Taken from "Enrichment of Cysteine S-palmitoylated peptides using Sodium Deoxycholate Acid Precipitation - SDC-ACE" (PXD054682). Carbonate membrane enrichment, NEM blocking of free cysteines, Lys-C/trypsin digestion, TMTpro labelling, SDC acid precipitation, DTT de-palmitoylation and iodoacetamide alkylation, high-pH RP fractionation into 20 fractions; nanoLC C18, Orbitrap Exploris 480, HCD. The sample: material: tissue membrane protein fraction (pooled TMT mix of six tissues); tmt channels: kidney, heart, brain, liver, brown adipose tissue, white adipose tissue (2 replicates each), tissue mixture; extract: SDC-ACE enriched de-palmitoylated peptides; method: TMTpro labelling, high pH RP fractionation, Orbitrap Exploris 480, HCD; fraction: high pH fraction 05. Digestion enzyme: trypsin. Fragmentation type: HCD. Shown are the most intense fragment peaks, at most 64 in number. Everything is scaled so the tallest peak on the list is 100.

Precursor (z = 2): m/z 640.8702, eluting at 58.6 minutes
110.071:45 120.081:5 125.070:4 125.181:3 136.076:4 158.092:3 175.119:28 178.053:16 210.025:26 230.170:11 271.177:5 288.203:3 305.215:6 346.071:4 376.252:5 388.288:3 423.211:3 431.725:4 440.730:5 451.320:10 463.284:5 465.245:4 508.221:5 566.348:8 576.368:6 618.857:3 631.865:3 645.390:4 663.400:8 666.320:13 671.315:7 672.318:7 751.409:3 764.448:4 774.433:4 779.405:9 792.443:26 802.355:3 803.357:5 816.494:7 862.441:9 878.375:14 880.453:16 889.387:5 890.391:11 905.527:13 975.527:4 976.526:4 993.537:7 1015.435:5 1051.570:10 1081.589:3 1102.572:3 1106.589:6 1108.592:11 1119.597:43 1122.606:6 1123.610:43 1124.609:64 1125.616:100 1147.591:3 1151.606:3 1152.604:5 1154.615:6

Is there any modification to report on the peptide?
Yes; a TMTpro tag on the N-terminus and carbamidomethylation on C1.

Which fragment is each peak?
y1 +R (175.119), y2 +I (288.203), y7 (816.494), b1 +[TMTpro]-C[Carbamidomethyl] (465.245), b3 +SN (666.320), b4 +I (779.405), b5 +T (880.453), b6 +I (993.537), y1-NH3 (158.092), y2-NH3 (271.177), b5-H2O (862.441), b6-H2O (975.527), a4 (751.409), parent-H2O^2 (631.865), whole tag (305.215), b6-H2O 13C (976.526)

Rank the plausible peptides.
[TMTpro]-C[Carbamidomethyl]SNITIIR
Posterior probability: 0.99
Alternatives: none in contention

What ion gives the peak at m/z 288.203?
m/z 288.203 is assigned as y2, that is, the last 2 residues (IR), charge 1+.

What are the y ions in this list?
y1, y2 and y7.

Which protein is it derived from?
Uridine phosphorylase 1 (Upp1, P52624, Mus musculus), residues 132 to 139.

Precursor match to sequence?
The error is +1.2 ppm relative to the theoretical m/z of 640.8694.